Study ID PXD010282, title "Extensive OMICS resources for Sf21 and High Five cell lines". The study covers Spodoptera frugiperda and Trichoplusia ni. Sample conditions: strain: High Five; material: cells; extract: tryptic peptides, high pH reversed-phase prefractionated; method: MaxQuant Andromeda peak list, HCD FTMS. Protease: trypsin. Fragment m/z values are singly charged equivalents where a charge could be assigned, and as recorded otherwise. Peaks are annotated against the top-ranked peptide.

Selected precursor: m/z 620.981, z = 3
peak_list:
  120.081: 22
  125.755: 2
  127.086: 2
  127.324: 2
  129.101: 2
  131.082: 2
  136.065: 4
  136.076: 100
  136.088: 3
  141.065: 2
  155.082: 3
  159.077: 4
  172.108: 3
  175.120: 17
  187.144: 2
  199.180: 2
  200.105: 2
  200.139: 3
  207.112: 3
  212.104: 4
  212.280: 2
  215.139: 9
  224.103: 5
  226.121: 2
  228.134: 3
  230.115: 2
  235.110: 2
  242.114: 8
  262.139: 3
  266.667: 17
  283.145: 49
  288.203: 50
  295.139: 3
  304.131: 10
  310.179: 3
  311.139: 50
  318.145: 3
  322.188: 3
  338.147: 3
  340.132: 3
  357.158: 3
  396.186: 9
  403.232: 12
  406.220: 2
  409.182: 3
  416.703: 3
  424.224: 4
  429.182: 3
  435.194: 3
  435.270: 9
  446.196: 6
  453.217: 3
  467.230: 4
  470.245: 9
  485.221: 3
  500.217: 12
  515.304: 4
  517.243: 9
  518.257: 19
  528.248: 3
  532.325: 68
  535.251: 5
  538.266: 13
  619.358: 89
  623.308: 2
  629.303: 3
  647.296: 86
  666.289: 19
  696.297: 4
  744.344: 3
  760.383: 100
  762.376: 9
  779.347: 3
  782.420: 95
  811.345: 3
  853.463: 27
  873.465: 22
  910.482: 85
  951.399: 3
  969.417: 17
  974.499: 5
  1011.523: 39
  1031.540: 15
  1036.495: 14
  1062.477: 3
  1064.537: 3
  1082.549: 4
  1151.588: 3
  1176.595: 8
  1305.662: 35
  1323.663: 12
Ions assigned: y(1) +R at 175.12, y(2) +F at 322.19, y(3) +L at 435.27, y(4) +P at 532.33, y(4)++ at 266.67, y(5) +S at 619.36, y(5)++ at 310.18, y(6) +Y at 782.42, y(7) +A at 853.46, y(8) +G at 910.48, y(9) +T at 1011.52, y(10) +A at 1082.55, y(13) +PGS at 1323.66, b(2) +FY at 311.14, b(3) +I at 424.22, b(4) +N at 538.27, y(4)-NH3 at 515.30, y(10)-H2O at 1064.54, y(11)-H2O at 1151.59, y(13)-H2O at 1305.66, b(3)-H2O at 406.22, b(11)-NH3 at 1062.48, a(2) at 283.15, internal PG-CO at 127.09, internal SA-CO at 131.08, internal SA-H2O at 141.07, internal PG at 155.08, internal SA at 159.08, internal IN-CO at 200.14, internal AY-CO at 207.11, internal NP at 212.10, internal PGS-H2O at 224.10, internal IN at 228.13, internal ATG at 230.12, internal AY at 235.11, internal PGS at 242.11, imm. F at 120.08, imm. Y at 136.08
Candidate peptides:
  FYINPGSATGAYSPLFR - 99%
Formula: C88H125N21O24
Calculated mass: 1859.9206 Da
Cleavages seen: 13 of 16
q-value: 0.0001
Protein match: Vacuolar protein sorting-associated protein 29 (LOC113502938, A0A7E5WIH7)
Position in protein: 128-144
Organism: Trichoplusia ni
Neutral mass: 1859.921 Da